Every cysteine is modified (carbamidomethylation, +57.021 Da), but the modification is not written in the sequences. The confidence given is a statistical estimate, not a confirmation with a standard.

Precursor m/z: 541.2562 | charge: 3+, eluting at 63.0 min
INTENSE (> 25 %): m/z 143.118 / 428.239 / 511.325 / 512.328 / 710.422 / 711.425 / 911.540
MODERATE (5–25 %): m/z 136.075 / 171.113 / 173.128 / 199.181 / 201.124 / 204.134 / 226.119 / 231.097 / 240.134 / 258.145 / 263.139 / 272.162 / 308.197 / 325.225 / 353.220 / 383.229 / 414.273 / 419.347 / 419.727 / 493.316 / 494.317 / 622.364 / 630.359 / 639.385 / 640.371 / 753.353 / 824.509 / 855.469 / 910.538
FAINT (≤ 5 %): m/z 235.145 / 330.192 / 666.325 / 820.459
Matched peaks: nothing assigned
Top hit: unassigned
Precursor neutral mass: 1620.747 Da

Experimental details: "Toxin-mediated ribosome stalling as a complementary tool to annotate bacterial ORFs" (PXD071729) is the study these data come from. Sample organism: Mycobacterium tuberculosis H37Rv. Proteins were proteolysed with trypsin. The mass spectrometer used for acquisition was Orbitrap Eclipse.